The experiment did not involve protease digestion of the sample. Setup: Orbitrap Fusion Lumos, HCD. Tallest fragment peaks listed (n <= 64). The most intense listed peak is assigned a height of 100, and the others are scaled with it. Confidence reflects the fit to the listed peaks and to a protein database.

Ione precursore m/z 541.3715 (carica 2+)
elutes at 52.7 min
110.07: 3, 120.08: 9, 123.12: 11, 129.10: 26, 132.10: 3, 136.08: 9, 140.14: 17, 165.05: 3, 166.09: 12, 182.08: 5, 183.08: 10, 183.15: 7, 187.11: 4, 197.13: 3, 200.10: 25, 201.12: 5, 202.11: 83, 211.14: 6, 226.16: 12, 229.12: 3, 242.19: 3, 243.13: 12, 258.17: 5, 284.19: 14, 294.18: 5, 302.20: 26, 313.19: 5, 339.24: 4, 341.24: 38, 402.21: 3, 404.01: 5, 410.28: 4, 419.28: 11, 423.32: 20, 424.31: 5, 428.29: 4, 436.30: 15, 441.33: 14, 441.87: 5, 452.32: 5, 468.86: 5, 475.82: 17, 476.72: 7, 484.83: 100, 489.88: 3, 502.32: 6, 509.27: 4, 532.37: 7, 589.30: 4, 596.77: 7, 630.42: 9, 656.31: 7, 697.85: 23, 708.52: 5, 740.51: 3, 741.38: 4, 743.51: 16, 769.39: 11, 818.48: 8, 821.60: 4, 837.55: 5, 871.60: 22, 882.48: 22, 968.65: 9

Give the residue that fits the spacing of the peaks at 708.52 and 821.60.
Difference 113.08, in line with leucine or isoleucine (L/I) (residue mass 113.08).

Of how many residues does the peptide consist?
9 residues.

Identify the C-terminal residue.
Leucine or isoleucine, written L/I.

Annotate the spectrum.
y1 +L = 132.10 | y4 +KLE = 502.32 | y5 +K = 630.42 | y6 +L = 743.51 | y7 +K = 871.60 | y7^2 = 436.30 | y8 +P = 968.65 | y8^2 = 484.83 | b2 +LP = 211.14 | b3 +K = 339.24 | b4 +L = 452.32 | b6 +KK = 708.52 | b7 +L = 821.60 | b8^2 +E = 475.82 | y2-H2O = 243.13 | a2 = 183.15 | p-H2O^2 = 532.37

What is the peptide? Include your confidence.
LPKLKKLEL
How sure: 0.99

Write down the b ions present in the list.
b2, b3, b4, b6, b7 and b8.

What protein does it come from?
Acidic leucine-rich nuclear phosphoprotein 32 family member B (ANP32B, Q92688), residues 63 to 71.

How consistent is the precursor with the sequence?
With a calculated m/z of 541.3708, the error comes to +1.3 ppm.

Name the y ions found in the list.
y1, y4, y5, y6, y7 and y8.